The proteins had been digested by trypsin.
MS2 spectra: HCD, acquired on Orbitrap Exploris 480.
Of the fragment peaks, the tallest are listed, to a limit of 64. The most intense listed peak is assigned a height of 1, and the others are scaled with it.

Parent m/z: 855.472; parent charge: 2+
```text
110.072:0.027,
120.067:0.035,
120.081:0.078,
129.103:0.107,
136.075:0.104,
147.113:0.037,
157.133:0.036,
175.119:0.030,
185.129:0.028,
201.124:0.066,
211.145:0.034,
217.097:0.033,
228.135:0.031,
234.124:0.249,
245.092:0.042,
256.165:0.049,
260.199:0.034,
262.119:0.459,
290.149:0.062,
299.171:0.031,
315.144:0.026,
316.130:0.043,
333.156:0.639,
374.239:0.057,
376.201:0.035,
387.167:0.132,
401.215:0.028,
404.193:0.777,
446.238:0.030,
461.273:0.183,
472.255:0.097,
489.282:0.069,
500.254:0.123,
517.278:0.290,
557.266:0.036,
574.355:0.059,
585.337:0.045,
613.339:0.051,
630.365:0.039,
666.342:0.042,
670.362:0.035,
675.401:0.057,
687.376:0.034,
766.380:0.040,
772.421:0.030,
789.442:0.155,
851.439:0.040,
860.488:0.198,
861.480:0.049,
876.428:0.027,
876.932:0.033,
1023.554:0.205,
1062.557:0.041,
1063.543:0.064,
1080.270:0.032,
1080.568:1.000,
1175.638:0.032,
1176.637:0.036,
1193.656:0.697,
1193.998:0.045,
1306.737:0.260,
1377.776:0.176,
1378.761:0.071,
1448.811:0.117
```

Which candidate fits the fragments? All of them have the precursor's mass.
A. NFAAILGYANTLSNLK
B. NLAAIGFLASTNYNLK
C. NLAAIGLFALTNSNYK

A, peptide NFAAILGYANTLSNLK. For the b and y ions, the match counts are 20 for A, 7 for B and 3 for C.

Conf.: very likely
Peak labels:
  147.113 y1
  260.199 y2
  374.239 y3
  461.273 y4
  574.355 y5
  675.401 y6
  789.442 y7
  860.488 y8
  1023.554 y9
  1080.568 y10
  1193.656 y11
  1306.737 y12
  1377.776 y13
  1448.811 y14
  262.119 b2
  333.156 b3
  404.193 b4
  517.278 b5
  630.365 b6
  687.376 b7
  129.103 y1-H2O
  772.421 y7-NH3
  1062.557 y10-H2O
  1063.543 y10-NH3
  1175.638 y11-H2O
  1176.637 y11-NH3
  245.092 b2-NH3
  315.144 b3-H2O
  316.130 b3-NH3
  387.167 b4-NH3
  500.254 b5-NH3
  613.339 b6-NH3
  670.362 b7-NH3
  234.124 a2
  489.282 a5
  157.133 int. AI-CO
  185.129 int. AI
  201.124 int. LS
  228.135 int. NL
  256.165 int. AAI
  290.149 int. FAA
  120.081 imm F
  136.075 imm Y